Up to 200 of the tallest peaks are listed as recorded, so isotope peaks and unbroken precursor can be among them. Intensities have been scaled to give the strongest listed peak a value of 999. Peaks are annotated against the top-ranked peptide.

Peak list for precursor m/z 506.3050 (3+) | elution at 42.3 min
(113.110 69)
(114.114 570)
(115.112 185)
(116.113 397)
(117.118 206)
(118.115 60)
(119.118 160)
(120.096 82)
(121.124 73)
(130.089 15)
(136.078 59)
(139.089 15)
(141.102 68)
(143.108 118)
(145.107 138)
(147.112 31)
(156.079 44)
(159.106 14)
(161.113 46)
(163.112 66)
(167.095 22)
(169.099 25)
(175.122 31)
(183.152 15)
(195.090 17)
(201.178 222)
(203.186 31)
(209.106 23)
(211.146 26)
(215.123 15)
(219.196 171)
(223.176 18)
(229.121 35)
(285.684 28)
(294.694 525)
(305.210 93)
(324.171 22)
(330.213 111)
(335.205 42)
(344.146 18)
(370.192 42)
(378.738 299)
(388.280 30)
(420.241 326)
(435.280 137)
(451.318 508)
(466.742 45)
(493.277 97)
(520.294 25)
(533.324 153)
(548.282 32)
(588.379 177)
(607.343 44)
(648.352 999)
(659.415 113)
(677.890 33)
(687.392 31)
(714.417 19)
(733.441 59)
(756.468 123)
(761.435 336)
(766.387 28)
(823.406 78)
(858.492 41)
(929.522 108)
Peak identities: 113.110 -> reporter ion | 114.114 -> reporter ion | 115.112 -> reporter ion | 116.113 -> reporter ion | 117.118 -> reporter ion | 118.115 -> reporter ion | 119.118 -> reporter ion | 141.102 -> int PA-CO | 169.099 -> int PA | 211.146 -> int LP | 229.121 -> int LD | 294.694 -> y(2)++ | 330.213 -> y(3)++ | 378.738 -> y(4)++ | 420.241 -> b(1) | 435.280 -> y(5)++ | 451.318 -> y(1) | 533.324 -> b(2) | 588.379 -> y(2) | 648.352 -> b(3) | 659.415 -> y(3) | 733.441 -> a(4) | 756.468 -> y(4) | 761.435 -> b(4) | 858.492 -> b(5) | 929.522 -> b(6)
Call: [iTRAQ8plex]-DLDLPAHK[iTRAQ8plex] (99%)
Modified residues: an iTRAQ 8-plex tag on the N-terminus and an iTRAQ 8-plex tag on K8 | Calculated mass: 1515.8871 Da | Share of listed intensity explained: 75% | Bond coverage: 7 of 7 | Measured neutral mass: 1515.893 Da | Residues the ladder does not order: none

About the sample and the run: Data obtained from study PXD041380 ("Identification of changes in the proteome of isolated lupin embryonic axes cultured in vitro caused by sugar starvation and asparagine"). The study's record names Lupinus albus and Lupinus mutabilis. The study asks how sugar starvation and asparagine feeding change the proteome of lupin embryonic axes, with a focus on lipid breakdown, peroxisomes and autophagy. Embryonic axes of white lupin and Andean lupin were isolated from imbibed seeds and cultured for 96 h in the dark on Heller medium with or without 60 mM sucrose, each with or without 35 mM asparagine. Proteins were compared by multiplexed iTRAQ labelling in three independent experiments. Sample details: material: embryonic axes; time: 96 h in vitro culture; medium: Heller medium. The enzyme used for digestion was trypsin. MS used: Q Exactive.